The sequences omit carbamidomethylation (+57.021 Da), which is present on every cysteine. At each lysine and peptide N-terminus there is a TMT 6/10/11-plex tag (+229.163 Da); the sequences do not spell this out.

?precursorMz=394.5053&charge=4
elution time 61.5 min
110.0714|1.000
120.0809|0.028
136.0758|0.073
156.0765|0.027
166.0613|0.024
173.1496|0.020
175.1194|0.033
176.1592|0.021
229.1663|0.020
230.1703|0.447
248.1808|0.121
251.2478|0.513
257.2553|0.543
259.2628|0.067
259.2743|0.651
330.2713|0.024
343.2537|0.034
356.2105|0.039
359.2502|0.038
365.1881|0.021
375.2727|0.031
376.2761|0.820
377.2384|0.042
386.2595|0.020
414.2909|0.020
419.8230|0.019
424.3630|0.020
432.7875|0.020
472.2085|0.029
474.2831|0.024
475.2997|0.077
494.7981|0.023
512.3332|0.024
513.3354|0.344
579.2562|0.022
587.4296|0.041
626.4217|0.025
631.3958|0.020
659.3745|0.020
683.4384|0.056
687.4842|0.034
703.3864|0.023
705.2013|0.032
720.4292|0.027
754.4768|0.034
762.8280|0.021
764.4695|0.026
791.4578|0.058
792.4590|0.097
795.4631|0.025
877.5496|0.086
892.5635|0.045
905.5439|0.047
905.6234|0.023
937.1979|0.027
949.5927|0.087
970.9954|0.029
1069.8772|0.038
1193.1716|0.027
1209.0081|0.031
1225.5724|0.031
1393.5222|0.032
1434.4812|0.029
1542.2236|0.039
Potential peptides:
#1 KYAAGLHK	confident
Chemical formula: C65[13C]12H126N15[15N]3O16
Monoisotopic mass: 1573.9913 Da
Precursor error: +0.5 ppm
Backbone bonds with an ion: 6 of 7
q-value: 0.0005
Species: Mytilus galloprovincialis
Neutral mass: 1573.992 Da
Fragment ions: 376.2761 y(1) +K, 513.3354 y(2) +H, 626.4217 y(3) +L, 683.4384 y(4) +G, 754.4768 y(5) +A, 494.7981 y(7)(2+) +YA, 587.4296 b(1) +K, 892.5635 b(4) +YAA, 949.5927 b(5) +G, 475.2997 b(5)(2+), 359.2502 y(1)-17, 110.0714 H immonium, 136.0758 Y immonium, 230.1703 whole tag

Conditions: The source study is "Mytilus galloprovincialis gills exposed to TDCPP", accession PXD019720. The specimen is from Mytilus galloprovincialis. Sample conditions: run type: fraction series; material: gills; mixed conditions: control, solvent control (acetone) and TDCPP 10 µg/L at 7 and 28 days; extract: high pH reversed-phase peptide fraction; fraction: fraction 8. Enzyme: trypsin. Tandem mass spectra were obtained on LTQ Orbitrap Elite.